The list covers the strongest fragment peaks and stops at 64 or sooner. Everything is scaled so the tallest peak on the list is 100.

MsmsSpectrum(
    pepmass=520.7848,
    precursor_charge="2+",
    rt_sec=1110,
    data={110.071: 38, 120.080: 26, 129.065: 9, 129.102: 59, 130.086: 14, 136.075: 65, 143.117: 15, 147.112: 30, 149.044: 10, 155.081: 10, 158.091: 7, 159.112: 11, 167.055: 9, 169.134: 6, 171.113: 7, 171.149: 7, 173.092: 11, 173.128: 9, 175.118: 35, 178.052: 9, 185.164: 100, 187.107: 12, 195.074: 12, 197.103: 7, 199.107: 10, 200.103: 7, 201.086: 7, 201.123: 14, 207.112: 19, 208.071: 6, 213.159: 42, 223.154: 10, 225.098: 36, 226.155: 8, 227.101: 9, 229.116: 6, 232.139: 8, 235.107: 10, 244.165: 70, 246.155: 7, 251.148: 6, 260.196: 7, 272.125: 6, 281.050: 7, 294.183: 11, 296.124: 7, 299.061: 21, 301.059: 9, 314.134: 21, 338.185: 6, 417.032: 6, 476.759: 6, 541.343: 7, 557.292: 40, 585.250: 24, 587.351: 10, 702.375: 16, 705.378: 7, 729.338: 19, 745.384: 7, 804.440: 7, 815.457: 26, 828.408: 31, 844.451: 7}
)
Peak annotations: y1 +K 147.112, y2 +P 244.165, y5 +PTD 557.292, y7 +GD 729.338, y8 +V 828.408, b2 +LV 213.159, y1-H2O 129.102, y1-NH3 130.086, y2-H2O 226.155, a2 185.164, int(VGD) 272.125, int(DPT-H2O) 296.124, int(DPT) 314.134
Peptide call: LVVGDPTDPK [high]
Modifications: none
Elemental formula: C46H77N11O16
Calculated mass: 1039.5550 Da
Cleavages seen: 5 of 9
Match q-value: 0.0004

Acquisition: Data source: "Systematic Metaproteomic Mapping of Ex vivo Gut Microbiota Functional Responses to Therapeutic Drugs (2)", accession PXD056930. The sample: organism: human gut metagenome; material: feces (ex vivo cultured gut microbiota). Protease: trypsin. The spectra come from Orbitrap Exploris 480, and fragmentation was by HCD.